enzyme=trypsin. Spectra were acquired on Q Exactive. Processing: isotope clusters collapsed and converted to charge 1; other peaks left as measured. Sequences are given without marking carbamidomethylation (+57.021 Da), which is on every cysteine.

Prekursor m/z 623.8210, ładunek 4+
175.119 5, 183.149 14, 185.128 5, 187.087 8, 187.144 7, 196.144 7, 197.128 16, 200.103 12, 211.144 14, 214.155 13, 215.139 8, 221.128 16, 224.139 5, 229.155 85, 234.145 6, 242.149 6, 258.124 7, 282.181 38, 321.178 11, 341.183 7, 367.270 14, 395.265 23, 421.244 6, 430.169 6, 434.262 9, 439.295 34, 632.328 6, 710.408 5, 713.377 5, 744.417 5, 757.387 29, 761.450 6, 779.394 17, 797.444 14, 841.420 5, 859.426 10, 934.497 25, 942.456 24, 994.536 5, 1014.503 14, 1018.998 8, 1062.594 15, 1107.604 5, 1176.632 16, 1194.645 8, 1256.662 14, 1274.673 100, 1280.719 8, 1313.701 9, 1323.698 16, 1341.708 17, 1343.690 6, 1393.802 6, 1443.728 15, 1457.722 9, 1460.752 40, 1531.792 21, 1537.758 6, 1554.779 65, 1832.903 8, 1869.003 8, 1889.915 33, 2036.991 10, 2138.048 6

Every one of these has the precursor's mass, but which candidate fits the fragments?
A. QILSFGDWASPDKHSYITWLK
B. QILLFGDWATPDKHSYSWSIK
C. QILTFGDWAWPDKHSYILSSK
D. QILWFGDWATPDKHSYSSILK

C - QILTFGDWAWPDKHSYILSSK. The matched b and y ions number 2 for A, 2 for B, 16 for C and 8 for D.

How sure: 0.99
Explained peaks: 187.144 is int LT-CO, 197.128 is int LT-H2O, 214.155 is a2, 215.139 is int LT, 224.139 is b2-H2O, 234.145 is y2, 242.149 is b2, 258.124 is int WA, 321.178 is y3, 341.183 is int PDK, 434.262 is y4, 710.408 is y6, 757.387 is b7-H2O, 797.444 is y7, 934.497 is y8, 1014.503 is b9-H2O, 1018.998 is y17(2+), 1062.594 is y9, 1256.662 is y11-H2O, 1274.673 is y11, 1443.728 is y12-NH3, 1460.752 is y12, 1531.792 is y13, 1832.903 is y15, 1889.915 is y16, 2036.991 is y17, 2138.048 is y18